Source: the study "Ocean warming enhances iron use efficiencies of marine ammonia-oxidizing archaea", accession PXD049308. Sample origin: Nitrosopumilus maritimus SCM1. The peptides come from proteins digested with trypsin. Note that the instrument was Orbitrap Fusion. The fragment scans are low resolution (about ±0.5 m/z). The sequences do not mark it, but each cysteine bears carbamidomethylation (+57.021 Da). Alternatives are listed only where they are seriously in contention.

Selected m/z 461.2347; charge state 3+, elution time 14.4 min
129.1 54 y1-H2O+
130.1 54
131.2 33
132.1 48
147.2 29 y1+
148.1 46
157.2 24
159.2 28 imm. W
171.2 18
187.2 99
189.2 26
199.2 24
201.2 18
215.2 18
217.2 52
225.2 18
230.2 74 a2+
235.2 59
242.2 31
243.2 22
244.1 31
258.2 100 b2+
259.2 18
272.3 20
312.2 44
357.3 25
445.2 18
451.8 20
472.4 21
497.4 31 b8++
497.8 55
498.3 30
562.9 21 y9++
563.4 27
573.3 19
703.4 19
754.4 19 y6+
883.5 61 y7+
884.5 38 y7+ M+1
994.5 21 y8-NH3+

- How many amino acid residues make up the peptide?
  It contains 11 residues.

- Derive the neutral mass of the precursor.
  From (m/z − 1.00728) × 3 we get 1380.682 Da.

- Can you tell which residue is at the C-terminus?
  Lysine [K].

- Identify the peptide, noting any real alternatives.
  {"AWLQENNHLEK": "high, 99%"}

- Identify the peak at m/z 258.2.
  m/z 258.2 corresponds to b2+, i.e. the first 2 residues (AW), charge 1+.

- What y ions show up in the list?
  y1, y6, y7 and y9.

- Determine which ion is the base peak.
  m/z 258.2 is due to b2+, that is, the first 2 residues (AW), charge 1+.

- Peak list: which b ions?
  b2 and b8.